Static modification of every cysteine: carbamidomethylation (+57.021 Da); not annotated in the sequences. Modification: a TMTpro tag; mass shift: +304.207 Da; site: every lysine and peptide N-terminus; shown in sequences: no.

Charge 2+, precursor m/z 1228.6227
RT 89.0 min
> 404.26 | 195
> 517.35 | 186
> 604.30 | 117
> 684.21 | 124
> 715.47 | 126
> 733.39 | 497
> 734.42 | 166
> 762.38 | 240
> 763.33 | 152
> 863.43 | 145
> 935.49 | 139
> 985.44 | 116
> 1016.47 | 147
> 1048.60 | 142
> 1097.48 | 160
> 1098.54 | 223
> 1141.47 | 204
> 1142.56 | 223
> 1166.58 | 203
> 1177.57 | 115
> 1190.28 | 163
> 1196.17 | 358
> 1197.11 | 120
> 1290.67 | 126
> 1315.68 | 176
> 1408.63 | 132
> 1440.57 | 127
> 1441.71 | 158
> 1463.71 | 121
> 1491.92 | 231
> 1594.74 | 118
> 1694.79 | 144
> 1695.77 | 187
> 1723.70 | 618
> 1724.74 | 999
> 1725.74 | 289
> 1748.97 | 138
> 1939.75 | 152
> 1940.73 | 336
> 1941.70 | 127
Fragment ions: b1 = 404.26; b2 = 517.35; b3 = 604.30; b4-18 = 715.47; b4 = 733.39; b4 isotope = 734.42; y6 = 762.38; y6 isotope = 763.33; y7 = 863.43; b7 = 1016.47; y9 = 1141.47; b10 = 1315.68; y12 = 1440.57; b13 = 1694.79; b13 isotope = 1695.77; y15 = 1723.70; y17 = 1939.75
Interpretation: VISEPGEAEVFMTPEDFVR (90%)
Chemical formula: C104[13C]7H171N23[15N]2O35S; Theoretical neutral mass: 2455.2266 Da; Precursor error: +1.7 ppm; Cleavages seen: 8 of 18; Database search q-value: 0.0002; Species: Homo sapiens; Neutral mass: 2455.231 Da

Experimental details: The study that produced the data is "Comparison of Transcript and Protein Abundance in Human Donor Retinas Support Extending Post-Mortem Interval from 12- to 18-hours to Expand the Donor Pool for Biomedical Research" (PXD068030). Sample from Homo sapiens. Experimental condition: material: retina (macular punch inferior to fovea); mixed in multiplex: post-mortem interval 12 h and 18 h, 7 donors; fraction: high pH fraction 21% acetonitrile. The protease used was trypsin. Fragmentation was carried out by CID, with Orbitrap Eclipse as the instrument. Expect fragment mass errors of up to 0.5 m/z.